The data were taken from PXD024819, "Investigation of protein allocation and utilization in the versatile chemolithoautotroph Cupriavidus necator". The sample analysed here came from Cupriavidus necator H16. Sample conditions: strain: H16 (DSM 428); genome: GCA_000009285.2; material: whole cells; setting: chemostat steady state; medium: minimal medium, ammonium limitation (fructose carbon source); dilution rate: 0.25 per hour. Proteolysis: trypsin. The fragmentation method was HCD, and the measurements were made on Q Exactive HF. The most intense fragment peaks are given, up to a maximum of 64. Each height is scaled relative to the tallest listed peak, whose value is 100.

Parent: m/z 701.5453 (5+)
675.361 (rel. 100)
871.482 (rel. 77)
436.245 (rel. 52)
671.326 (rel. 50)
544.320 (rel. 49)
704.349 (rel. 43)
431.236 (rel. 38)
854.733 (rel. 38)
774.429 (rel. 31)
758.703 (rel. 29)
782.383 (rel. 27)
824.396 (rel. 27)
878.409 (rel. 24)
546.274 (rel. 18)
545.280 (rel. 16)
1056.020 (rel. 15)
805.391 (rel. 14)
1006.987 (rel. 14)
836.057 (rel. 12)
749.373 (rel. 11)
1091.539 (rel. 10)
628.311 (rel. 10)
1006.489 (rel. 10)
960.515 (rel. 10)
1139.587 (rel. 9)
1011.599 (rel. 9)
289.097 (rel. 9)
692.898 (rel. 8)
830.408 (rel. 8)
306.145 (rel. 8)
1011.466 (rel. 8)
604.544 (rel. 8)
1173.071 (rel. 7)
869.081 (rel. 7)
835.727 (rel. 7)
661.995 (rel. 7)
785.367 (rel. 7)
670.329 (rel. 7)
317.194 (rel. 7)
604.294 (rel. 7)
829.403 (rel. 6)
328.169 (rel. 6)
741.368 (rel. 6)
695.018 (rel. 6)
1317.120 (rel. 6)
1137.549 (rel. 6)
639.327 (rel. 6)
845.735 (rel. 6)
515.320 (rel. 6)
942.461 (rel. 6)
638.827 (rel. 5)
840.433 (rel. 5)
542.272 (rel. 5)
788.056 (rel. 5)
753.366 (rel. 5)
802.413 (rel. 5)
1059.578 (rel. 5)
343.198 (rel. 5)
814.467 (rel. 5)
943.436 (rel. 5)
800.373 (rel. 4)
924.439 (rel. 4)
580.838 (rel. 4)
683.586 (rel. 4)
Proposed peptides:
  TGFVHQAVIADHPDLSGHEVYAC[Carbamidomethyl]GAPVMINAAR 99%
Mods: carbamidomethylation on C23 | Calculated monoisotopic mass: 3502.6874 Da | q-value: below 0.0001 | Protein match: 2-Polyprenylphenol hydroxylase (H16_A3024, Q0K7C2) | Location: 288-320 | Neutral mass: 3502.690 Da | Order not shown by the fragments: T1-F3, V4-H5, I9-D11, P13-H18, A31-R33
Peak annotations:
- y(3)+ +AAR, 317.194
- y(4)+ +N, 431.236
- y(5)+ +I, 544.320
- y(6)+ +M, 675.361
- y(7)+ +V, 774.429
- y(8)+ +P, 871.482
- y(8)++, 436.245
- b(3)+ +TGF, 306.145
- b(5)+ +VH, 542.272
- b(6)+ +Q, 670.329
- b(7)+ +A, 741.368
- b(8)+ +V, 840.433
- b(11)+ +IAD, 1139.587
- b(12)++ +H, 638.827
- b(18)+++, 628.311
- b(19)++ +E, 1006.489
- b(19)+++, 671.326
- b(20)++ +V, 1056.020
- b(20)+++, 704.349
- b(21)++ +Y, 1137.549
- b(21)+++, 758.703
- b(22)++ +A, 1173.071
- b(22)+++, 782.383
- b(23)+++ +C[Carbamidomethyl], 835.727
- b(24)+++ +G, 854.733
- b(25)++ +A, 1317.120
- b(25)+++, 878.409
- y(18)-NH3++, 943.436
- internal AC[Carbamidomethyl]G, 289.097
- internal PVM, 328.169
- b(12)++ iso1, 639.327
- b(23)+++ iso1, 836.057
- b(19)++ iso1, 1006.987